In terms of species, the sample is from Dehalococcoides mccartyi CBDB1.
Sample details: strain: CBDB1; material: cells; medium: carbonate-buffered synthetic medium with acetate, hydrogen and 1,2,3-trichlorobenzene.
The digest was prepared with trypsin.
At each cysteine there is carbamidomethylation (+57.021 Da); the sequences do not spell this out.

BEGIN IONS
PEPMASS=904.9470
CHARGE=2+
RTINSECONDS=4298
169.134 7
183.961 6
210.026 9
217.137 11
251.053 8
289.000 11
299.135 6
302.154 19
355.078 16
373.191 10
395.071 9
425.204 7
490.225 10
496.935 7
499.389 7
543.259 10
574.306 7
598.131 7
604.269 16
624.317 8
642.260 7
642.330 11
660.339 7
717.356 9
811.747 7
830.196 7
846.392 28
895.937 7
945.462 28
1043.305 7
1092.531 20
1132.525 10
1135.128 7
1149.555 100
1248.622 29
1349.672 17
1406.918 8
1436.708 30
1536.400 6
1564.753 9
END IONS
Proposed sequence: LMGASTVGFVEINDNNK (0.99)
Mods: none
Calculated monoisotopic mass: 1807.8774 Da
Mass error: +1.1 ppm
Backbone bonds with an ion: 12 of 16
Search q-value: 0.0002
Measured neutral mass: 1807.879 Da
Order not fixed by the main ion series: L1-M2, D14-K17
Peaks accounted for: 490.23 is y4; 604.27 is y5; 846.39 is y7; 945.46 is y8; 1149.56 is y10; 1248.62 is y11; 1349.67 is y12; 1436.71 is y13; 1564.75 is y15; 302.15 is b3; 373.19 is b4; 660.34 is b7; 717.36 is b8; 1092.53 is b11; 1132.53 is y10-NH3; 543.26 is b6-H2O; 642.33 is b7-H2O; 217.14 is a2; 895.94 is prec-H2O^2+